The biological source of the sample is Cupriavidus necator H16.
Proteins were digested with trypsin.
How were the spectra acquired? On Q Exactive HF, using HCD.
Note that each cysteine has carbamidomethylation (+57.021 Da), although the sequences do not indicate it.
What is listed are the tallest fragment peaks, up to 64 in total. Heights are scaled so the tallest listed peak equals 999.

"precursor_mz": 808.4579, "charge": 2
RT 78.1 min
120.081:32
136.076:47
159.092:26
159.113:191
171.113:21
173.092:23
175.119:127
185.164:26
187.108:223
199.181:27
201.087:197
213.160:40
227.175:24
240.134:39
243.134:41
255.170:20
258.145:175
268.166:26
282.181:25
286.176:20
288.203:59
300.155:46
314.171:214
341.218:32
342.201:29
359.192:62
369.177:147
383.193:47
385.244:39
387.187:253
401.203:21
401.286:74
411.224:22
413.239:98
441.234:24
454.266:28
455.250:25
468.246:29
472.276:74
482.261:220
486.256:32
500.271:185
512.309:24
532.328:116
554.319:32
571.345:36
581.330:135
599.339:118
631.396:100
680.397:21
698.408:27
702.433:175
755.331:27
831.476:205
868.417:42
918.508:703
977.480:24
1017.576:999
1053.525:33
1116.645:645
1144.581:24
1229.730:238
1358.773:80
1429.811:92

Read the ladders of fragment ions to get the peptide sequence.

For precursor m/z 808.4579 and charge 2+: neutral mass 1614.901 Da.

In the y series, reading runs from the C-terminus and begins at water plus a proton (19.018):
y1 175.119: +156.101 = R
y2 288.203: +113.084 = L/I
y3 401.286: +113.083 = L/I
y4 532.328: +131.042 = M
y5 631.396: +99.068 = V
y6 702.433: +71.037 = A
y7 831.476: +129.043 = E
y8 918.508: +87.032 = S
y9 1017.576: +99.068 = V
y10 1116.645: +99.069 = V
y11 1229.730: +113.085 = L/I
y12 1358.773: +129.043 = E
y13 1429.811: +71.038 = A
MH+ - last y ion: 186.10 = a gap (could be W, or S + V, in either order)

b ladder (N-terminus first), start = proton (1.007):
b2 187.108: +186.101 = a gap (could be S + V, in either order)
b3 258.145: +71.037 = A
b4 387.187: +129.042 = E
b5 500.271: +113.084 = L/I
b6 599.339: +99.068 = V
b7 698.408: +99.069 = V

The steps fix (186.101 Da)AELVVSEAVMLLR, where a mass stands for residues that they leave open. Read L as L or I.

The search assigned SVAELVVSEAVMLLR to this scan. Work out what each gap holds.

SV accounts for the 186.101 gap (calc. 186.100).
The peptide's calculated mass is 1614.901 Da.

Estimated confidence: 0.99
Peak assignments: 159.113 is a2; 171.113 is VA internal; 173.092 is AE-CO internal; 175.119 is y1; 185.164 is LV-CO internal; 187.108 is b2; 199.181 is LL-CO internal; 201.087 is AE internal; 213.160 is LV internal; 227.175 is LL internal; 240.134 is b3-H2O; 243.134 is EL internal; 258.145 is b3; 268.166 is VVS-H2O internal; 286.176 is VVS internal; 288.203 is y2; 300.155 is VAE internal; 314.171 is AEL internal; 342.201 is ELV internal; 359.192 is a4; 369.177 is b4-H2O; 387.187 is b4; 401.286 is y3; 413.239 is VAEL internal; 472.276 is a5; 482.261 is b5-H2O; 500.271 is b5; 532.328 is y4; 571.345 is a6; 581.330 is b6-H2O; 599.339 is b6; 631.396 is y5; 680.397 is b7-H2O; 698.408 is b7; 702.433 is y6; 831.476 is y7; 918.508 is y8; 1017.576 is y9; 1116.645 is y10; 1229.730 is y11; 1358.773 is y12; 1429.811 is y13